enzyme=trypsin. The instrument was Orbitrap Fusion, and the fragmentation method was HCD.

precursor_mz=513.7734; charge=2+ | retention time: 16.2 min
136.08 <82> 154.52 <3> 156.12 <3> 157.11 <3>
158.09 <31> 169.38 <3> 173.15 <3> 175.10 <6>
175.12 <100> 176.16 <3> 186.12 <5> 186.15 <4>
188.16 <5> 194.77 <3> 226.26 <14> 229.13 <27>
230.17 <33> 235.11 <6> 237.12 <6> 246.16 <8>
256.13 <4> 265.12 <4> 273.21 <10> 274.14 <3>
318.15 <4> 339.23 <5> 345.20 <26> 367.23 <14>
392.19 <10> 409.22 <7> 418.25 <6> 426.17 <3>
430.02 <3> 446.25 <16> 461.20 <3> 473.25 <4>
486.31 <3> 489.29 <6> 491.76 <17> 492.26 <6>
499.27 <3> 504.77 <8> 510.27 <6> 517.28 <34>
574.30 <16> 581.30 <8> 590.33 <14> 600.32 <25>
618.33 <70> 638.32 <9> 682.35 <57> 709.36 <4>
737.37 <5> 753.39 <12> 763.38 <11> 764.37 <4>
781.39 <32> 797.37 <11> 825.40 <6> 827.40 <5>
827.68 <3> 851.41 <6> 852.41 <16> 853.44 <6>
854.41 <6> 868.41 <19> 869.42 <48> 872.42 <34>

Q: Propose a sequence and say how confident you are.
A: (tmt)-DTATYAR
Match confidence: almost certain, 99%

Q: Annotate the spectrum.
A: imm Y at 136.08, y1-H2O+ at 157.11, y1-NH3+ at 158.09, y1+ at 175.12, y2-NH3+ at 229.13, tag ion at 230.17, YA internal at 235.11, TY-CO internal at 237.12, y2+ at 246.16, TAT-H2O internal at 256.13, TY internal at 265.12, TAT internal at 274.14, b1+ at 345.20, y3-NH3+ at 392.19, y3+ at 409.22, a2+ at 418.25, b2+ at 446.25, a3+ at 489.29, y4-H2O+ at 492.26, b3-H2O+ at 499.27, precursor-H2O++ at 504.77, y4+ at 510.27, b3+ at 517.28, y5+ at 581.30, b4-H2O+ at 600.32, b4+ at 618.33, y6+ at 682.35, a5+ at 753.39, b5-H2O+ at 763.38, b5+ at 781.39

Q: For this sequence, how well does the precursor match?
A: -2.2 ppm, based on a calculated m/z of 513.7745.

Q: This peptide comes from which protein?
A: Sodium/hydrogen exchanger 6 (SLC9A6, Q92581), residues 501 to 507.

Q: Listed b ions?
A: b1, b2, b3, b4 and b5.